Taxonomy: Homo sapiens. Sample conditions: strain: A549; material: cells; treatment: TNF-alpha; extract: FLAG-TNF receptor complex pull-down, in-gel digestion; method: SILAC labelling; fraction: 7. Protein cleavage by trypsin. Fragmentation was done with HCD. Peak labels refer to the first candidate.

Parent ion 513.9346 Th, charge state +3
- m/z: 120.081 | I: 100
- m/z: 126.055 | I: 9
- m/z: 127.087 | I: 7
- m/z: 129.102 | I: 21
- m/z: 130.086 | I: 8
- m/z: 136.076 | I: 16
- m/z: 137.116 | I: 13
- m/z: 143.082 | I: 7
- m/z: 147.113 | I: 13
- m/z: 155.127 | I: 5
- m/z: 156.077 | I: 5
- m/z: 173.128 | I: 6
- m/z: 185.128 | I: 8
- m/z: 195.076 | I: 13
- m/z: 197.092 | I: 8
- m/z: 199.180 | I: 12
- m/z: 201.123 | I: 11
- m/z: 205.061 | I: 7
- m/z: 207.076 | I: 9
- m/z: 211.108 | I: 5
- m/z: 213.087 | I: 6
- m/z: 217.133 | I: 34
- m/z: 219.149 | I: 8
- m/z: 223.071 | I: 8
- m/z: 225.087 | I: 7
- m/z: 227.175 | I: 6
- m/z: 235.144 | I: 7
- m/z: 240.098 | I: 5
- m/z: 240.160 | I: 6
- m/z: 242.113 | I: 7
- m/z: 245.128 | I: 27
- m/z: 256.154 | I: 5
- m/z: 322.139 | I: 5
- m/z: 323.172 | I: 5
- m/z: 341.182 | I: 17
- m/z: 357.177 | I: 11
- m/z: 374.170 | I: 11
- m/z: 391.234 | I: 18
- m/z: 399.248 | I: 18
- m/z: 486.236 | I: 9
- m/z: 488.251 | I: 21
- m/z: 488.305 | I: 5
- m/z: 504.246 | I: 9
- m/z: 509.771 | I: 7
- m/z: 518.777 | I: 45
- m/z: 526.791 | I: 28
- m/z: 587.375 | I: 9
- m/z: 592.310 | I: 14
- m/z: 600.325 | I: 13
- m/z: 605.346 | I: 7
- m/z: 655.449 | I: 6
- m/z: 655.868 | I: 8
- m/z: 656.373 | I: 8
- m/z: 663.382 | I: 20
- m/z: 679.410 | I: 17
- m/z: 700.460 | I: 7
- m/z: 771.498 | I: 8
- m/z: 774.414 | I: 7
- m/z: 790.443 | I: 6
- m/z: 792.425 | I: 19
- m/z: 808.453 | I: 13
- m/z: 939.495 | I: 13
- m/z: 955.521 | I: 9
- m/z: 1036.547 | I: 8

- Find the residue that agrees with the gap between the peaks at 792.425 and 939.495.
  With a residue mass of 147.068, phenylalanine (F) matches the gap of 147.070.

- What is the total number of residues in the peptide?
  Residue count: 13.

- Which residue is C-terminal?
  K, lysine.

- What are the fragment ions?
    147.113 y1
  391.234 y3
  663.382 y6
  792.425 y7
  939.495 y8
  1036.547 y9
  518.777 y9²⁺
  592.310 y10²⁺
  357.177 b3
  504.246 b4
  129.102 y1-H2O
  130.086 y1-NH3
  774.414 y7-H2O
  509.771 y9-H2O²⁺
  240.098 b2-H2O
  486.236 b4-H2O
  143.082 a1
  374.170 PFE internal
  120.081 immonium F

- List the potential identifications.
  [Acetyl]-QSVFPFESGKPFK (0.99)

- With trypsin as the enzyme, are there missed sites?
  None present.

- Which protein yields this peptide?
  Galectin-3 (LGALS3, P17931), residues 187 to 199.

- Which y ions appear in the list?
  y1, y3, y6, y7, y8, y9 and y10.